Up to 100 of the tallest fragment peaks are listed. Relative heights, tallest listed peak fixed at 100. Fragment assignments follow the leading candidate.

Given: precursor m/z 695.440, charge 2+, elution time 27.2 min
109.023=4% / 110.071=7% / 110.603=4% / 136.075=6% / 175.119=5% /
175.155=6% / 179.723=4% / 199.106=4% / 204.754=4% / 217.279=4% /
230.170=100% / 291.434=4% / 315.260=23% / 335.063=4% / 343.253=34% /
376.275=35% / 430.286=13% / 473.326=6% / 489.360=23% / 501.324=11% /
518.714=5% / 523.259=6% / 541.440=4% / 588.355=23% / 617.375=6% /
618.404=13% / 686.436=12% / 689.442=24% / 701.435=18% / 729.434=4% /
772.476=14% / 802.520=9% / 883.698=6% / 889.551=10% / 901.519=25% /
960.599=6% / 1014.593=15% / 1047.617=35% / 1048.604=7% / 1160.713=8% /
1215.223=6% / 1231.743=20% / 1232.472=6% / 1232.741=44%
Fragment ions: 376.275: y1, 489.360: y2, 618.404: y3, 689.442: y4, 802.520: y5, 889.551: y6, 960.599: y7, 1047.617: y8, 343.253: b1, 430.286: b2, 501.324: b3, 588.355: b4, 701.435: b5, 772.476: b6, 901.519: b7, 1014.593: b8, 315.260: a1, 473.326: a3, 686.436: precursor-18^2, 230.170: whole tag
Ranked matches:
  [TMT6plex]-ISASLAELK[TMT6plex]	almost certain
PTMs: a TMT 6/10/11-plex tag on the N-terminus and a TMT 6/10/11-plex tag on K9 | Molecular formula: C57[13C]8H114N12[15N]2O18 | Calculated mass: 1388.8645 Da | Taxon: Gallus gallus | Neutral mass: 1388.865 Da

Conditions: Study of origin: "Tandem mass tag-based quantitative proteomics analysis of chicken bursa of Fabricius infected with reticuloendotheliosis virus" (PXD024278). Organism(s): Gallus gallus. Sample conditions: strain: specific-pathogen-free chicken; material: bursa of Fabricius; fraction: 8. Peptides were produced with trypsin as the protease. For these measurements the instrument was Q Exactive Plus and fragmentation was done by HCD.